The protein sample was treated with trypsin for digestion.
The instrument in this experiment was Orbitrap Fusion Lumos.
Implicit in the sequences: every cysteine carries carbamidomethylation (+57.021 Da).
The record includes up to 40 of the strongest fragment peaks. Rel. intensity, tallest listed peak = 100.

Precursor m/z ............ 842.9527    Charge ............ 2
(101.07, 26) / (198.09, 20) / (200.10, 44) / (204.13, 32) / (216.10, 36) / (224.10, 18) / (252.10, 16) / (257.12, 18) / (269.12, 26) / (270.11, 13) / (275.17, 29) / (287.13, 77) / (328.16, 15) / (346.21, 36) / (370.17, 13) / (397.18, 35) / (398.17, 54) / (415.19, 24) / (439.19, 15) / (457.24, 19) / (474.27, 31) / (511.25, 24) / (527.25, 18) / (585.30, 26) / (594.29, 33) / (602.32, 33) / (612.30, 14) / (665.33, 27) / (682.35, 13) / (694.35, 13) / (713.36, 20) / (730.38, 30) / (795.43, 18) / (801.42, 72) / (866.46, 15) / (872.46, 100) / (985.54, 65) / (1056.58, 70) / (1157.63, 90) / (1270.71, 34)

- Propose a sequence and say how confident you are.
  {"QSAQLTALAAQQQAAGK": "99%"}

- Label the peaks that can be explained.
  872.46 -> y(9)+, 1157.63 -> y(12)+, 287.13 -> b(3)+, 801.42 -> y(8)+, 1056.58 -> y(11)+, 985.54 -> y(10)+, 398.17 -> b(4)-NH3+, 200.10 -> internal-AQ, 346.21 -> y(4)+, 216.10 -> b(2)+, 397.18 -> b(4)-H2O+, 1270.71 -> y(13)+, 602.32 -> y(6)+, 204.13 -> y(2)+, 474.27 -> y(5)+, 730.38 -> y(7)+, 275.17 -> y(3)+, 101.07 -> a(1)+, 269.12 -> b(3)-H2O+, 585.30 -> y(6)-NH3+, 511.25 -> b(5)-NH3+, 415.19 -> b(4)+, 198.09 -> b(2)-H2O+, 713.36 -> y(7)-NH3+, 457.24 -> y(5)-NH3+, 257.12 -> internal-QQ, 795.43 -> b(8)-H2O+, 866.46 -> b(9)-H2O+, 328.16 -> internal-AQQ, 612.30 -> b(6)-NH3+, 270.11 -> b(3)-NH3+, 682.35 -> b(7)-H2O+

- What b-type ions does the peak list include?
  b2, b3 and b4.

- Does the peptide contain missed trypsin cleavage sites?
  Count: 0.

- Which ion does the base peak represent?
  The ion at m/z 872.46 is y(9)+, corresponding to the last 9 residues (AAQQQAAGK), charge 1+.